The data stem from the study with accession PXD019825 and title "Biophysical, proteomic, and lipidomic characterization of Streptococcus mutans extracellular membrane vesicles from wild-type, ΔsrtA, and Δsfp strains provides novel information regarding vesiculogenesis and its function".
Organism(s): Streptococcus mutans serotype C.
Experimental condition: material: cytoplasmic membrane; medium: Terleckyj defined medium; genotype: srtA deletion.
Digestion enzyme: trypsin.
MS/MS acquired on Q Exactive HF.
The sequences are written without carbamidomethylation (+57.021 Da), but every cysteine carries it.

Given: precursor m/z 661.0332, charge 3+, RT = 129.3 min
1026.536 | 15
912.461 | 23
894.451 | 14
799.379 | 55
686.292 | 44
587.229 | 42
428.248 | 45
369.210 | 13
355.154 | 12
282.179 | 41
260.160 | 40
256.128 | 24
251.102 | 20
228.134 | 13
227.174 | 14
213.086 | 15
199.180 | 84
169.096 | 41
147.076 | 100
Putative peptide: ILPDTSADVLINTISPAIQ
Conf.: strong, 90%
Formula: C88H149N21O30; Precursor mass error: -0.1 ppm; Backbone bonds with an ion: 5 of 18; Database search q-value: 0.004; Measured neutral mass: 1980.078 Da; Order not shown by the fragments: P3-V9, L10-S15, P16-A17
Peak labels:
ion	m/z
y1+ +Q	147.076
y2+ +I	260.160
y4+ +PA	428.248
b2+ +IL	227.174
b9+	912.461
b9-H2O+	894.451
a2+	199.180
int. PA	169.096
int. PD	213.086
int. IN	228.134
int. SPA	256.128
int. PAI	282.179
int. ISPA	369.210
int. PDTSAD	587.229